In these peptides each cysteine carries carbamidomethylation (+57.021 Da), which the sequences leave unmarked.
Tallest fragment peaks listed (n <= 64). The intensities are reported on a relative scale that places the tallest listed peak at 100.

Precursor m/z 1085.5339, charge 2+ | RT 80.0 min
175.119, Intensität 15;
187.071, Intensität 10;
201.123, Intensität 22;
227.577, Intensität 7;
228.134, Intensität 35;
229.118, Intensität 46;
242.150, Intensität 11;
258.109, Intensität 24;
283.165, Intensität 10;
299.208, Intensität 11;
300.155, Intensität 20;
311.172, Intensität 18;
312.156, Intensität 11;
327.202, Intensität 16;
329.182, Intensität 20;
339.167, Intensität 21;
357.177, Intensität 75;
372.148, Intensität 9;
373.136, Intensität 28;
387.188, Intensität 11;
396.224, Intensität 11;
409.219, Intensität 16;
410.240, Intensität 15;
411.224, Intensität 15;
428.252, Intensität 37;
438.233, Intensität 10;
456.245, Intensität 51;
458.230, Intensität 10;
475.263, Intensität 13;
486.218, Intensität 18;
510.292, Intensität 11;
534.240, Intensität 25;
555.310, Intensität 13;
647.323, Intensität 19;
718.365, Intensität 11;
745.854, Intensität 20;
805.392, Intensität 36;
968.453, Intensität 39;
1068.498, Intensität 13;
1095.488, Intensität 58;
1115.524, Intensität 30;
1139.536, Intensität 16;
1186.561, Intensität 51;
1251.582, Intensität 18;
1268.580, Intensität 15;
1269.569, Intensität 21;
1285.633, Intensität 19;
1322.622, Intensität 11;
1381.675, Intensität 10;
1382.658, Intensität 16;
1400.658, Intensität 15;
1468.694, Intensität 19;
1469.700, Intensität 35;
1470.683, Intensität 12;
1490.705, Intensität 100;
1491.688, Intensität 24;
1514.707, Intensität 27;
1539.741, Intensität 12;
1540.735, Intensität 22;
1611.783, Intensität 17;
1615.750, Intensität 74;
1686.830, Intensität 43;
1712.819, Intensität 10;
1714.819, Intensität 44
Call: VEAGVVTNDVAFYSALEEEK
Reliability: 0.99
Mods: none
Monoisotopic mass: 2169.0477 Da
Share of listed intensity explained: 53%
Cleavages seen: 15 of 19
From protein: DNA-directed RNA polymerase subunit beta (rpoB, Q1D7U3)
Location: 616-635
Order taken from the database: V1-E2, E17-K20
Labelled peaks:
357.177  b4
1615.750  y14
456.245  b5
1186.561  y10
229.118  b2
1714.819  y15
968.453  y8
428.252  a5
805.392  y7
228.134  int AGV
1115.524  y9
1514.707  y13
534.240  y4
258.109  int EAG
201.123  a2
339.167  b4-H2O
300.155  b3
329.182  a4
647.323  y5
1285.633  y11
1382.658  y12-H2O
327.202  int AGVV
1400.658  y12
555.310  b6
718.365  y6
387.188  y3-H2O
438.233  b5-H2O

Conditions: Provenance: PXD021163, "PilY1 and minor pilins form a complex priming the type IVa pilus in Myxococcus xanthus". Taxon: Myxococcus xanthus DK 1622. The sample: strain: DK1622 derivative. The peptides come from proteins digested with trypsin. The mass spectrometer was Q Exactive.